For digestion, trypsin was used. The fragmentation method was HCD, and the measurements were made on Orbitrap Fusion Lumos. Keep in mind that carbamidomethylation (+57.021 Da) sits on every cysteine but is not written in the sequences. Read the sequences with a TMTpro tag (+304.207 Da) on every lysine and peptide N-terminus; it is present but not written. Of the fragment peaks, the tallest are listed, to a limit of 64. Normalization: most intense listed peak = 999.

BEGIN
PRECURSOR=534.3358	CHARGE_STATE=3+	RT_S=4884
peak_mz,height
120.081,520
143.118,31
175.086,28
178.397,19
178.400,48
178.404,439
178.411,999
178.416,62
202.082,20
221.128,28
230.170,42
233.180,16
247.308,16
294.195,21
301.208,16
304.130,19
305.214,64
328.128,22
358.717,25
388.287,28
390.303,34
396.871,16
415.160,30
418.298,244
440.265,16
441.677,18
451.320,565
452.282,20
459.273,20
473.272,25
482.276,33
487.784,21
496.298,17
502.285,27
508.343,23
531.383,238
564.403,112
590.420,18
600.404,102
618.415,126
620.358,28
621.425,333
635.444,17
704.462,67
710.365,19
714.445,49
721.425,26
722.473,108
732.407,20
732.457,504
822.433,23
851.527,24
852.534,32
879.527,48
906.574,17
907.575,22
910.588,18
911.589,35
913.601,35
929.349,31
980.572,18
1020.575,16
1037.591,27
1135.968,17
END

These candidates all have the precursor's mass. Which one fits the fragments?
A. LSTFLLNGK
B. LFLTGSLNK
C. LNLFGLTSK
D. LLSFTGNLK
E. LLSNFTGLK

Selected: E, LLSNFTGLK. For the b and y ions, the match counts are 3 for A, 2 for B, 2 for C, 6 for D and 11 for E.

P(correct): 0.99
Labelled peaks:
* 120.081 = immonium F
* 202.082 = SN internal
* 305.214 = whole tag
* 390.303 = a1
* 418.298 = b1
* 451.320 = y1
* 531.383 = b2
* 564.403 = y2
* 590.420 = a3
* 600.404 = b3-H2O
* 618.415 = b3
* 621.425 = y3
* 704.462 = y4-H2O
* 714.445 = b4-H2O
* 722.473 = y4
* 732.457 = b4
* 851.527 = y5-H2O
* 879.527 = b5
* 980.572 = b6
* 1020.575 = b7-NH3
* 1037.591 = b7